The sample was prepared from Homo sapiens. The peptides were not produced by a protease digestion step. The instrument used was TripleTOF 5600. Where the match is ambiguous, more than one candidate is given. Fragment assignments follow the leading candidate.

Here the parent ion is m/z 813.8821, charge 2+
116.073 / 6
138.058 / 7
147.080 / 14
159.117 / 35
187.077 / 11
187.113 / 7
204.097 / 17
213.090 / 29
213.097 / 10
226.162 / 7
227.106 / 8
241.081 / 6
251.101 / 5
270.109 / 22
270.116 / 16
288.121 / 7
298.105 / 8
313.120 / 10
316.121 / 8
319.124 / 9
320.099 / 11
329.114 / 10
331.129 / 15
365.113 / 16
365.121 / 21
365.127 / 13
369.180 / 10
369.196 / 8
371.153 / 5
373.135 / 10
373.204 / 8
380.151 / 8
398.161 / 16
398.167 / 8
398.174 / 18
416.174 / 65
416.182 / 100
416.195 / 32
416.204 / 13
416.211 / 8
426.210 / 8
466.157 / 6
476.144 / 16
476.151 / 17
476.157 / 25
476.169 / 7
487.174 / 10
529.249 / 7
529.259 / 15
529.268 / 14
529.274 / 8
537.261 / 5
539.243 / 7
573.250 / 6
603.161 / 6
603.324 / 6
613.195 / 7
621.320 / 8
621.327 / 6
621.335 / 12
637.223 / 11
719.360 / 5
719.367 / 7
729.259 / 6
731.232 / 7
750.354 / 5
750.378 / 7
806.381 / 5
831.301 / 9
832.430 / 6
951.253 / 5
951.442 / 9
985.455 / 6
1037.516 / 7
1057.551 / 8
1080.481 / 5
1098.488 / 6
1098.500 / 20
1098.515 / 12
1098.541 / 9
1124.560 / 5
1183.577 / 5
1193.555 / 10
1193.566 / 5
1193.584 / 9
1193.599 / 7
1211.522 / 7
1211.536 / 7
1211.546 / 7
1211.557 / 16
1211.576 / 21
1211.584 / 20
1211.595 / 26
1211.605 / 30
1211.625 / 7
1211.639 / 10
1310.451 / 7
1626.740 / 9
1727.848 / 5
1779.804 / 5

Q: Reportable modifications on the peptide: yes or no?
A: None.

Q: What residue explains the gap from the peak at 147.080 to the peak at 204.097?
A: The gap comes to 57.017. The residue that fits is glycine (G), residue mass 57.021.

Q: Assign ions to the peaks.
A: 147.080 [y1], 204.097 [y2], 319.124 [y3], 416.174 [y4], 529.259 [y5], 719.360 [b7], 806.381 [b8], 1098.500 [b10], 1211.576 [b11], 187.077 [y2-NH3], 398.167 [y4-H2O], 331.129 [b4-H2O], 573.250 [b6-H2O], 951.442 [b9-H2O], 1080.481 [b10-H2O], 1193.566 [b11-H2O], 1183.577 [a11], 1626.740 [parent]

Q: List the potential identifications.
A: SSSSLEKSYELPDGQ
Estimated confidence: 0.99
Not ruled out: n/a

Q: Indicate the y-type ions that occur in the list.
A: y1, y2, y3, y4 and y5.

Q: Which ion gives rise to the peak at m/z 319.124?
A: The peak at m/z 319.124 comes from y3, that is, the last 3 residues (DGQ), charge 1+.

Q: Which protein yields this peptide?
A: Actin, cytoplasmic 2 (ACTG1, P63261), residues 232 to 246; the same sequence is also encoded elsewhere (other genes: 9).

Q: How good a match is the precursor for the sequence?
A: The expected m/z is 813.8783, making the error +4.7 ppm.